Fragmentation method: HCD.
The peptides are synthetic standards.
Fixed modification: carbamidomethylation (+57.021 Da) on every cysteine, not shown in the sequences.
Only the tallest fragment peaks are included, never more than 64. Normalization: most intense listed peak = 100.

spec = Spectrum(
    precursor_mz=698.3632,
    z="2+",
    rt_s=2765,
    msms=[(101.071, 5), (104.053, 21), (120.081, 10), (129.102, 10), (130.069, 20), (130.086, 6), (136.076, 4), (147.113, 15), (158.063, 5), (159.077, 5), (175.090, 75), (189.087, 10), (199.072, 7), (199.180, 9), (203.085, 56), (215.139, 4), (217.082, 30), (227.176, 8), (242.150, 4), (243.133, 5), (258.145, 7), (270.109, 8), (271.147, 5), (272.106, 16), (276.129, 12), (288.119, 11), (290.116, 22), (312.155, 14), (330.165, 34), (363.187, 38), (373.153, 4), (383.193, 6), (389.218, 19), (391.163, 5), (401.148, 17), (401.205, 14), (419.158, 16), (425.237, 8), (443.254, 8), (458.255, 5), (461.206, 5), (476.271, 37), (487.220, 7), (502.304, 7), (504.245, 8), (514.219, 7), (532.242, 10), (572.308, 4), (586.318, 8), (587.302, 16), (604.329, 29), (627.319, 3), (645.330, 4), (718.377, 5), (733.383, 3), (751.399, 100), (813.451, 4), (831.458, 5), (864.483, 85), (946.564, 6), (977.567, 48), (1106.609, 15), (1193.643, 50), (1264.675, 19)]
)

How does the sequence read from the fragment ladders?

The neutral mass of the precursor (m/z 698.3632, 2+) is 1394.712 Da.

y series, C-terminal residue first, counted from water plus a proton (19.018):
y1 147.113: +128.095 = K
y3 363.187: +216.074 = a gap that fits D + T, or E + S (order open)
y4 476.271: +113.084 = L/I
y5 604.329: +128.058 = Q
y6 751.399: +147.070 = F
y7 864.483: +113.084 = L/I
y8 977.567: +113.084 = L/I
y9 1106.609: +129.042 = E
y10 1193.643: +87.034 = S
y11 1264.675: +71.032 = A
From the final y ion to the full peptide (MH+): 131.04 = M

b series, N-terminal residue first, counted from a proton (1.007):
b2 203.085: +202.078 = a gap that fits A + M, or D + S, or T + T (order open)
b3 290.116: +87.031 = S
b4 419.158: +129.042 = E
b5 532.242: +113.084 = L/I
b6 645.330: +113.088 = L/I

So far the sequence reads MASELLFQL(216.074 Da)K, with masses in place of the unread parts. Mass does not tell L from I, so L stands for either.

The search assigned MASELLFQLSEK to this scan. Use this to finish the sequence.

SE accounts for the 216.074 gap (calc. 216.075).
The peptide's calculated mass is 1394.712 Da.

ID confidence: 0.99
Peak labels: imm. Q = 101.07 | imm. M = 104.05 | imm. F = 120.08 | y1-H2O = 129.10 | y1-NH3 = 130.09 | y1 = 147.11 | internal AS = 159.08 | a2 = 175.09 | internal SE-CO = 189.09 | internal SE-H2O = 199.07 | internal LL-CO = 199.18 | b2 = 203.09 | internal EL-CO = 215.14 | internal SE = 217.08 | internal LL = 227.18 | internal QL = 242.15 | internal EL = 243.13 | y2-H2O = 258.15 | internal ASE-H2O = 270.11 | b3-H2O = 272.11 | internal ASE = 288.12 | b3 = 290.12 | internal SEL-H2O = 312.16 | internal SEL = 330.17 | y3 = 363.19 | internal LFQ = 389.22 | a4 = 391.16 | b4-H2O = 401.15 | internal ASEL = 401.21 | b4 = 419.16 | y4-H2O = 458.26 | y4 = 476.27 | internal LLFQ = 502.30 | b5 = 532.24 | y5-H2O = 586.32 | y5-NH3 = 587.30 | y5 = 604.33 | b6-H2O = 627.32 | b6 = 645.33 | y6-H2O = 733.38 | y6 = 751.40 | y7 = 864.48 | y8 = 977.57 | y9 = 1106.61 | y10 = 1193.64 | y11 = 1264.68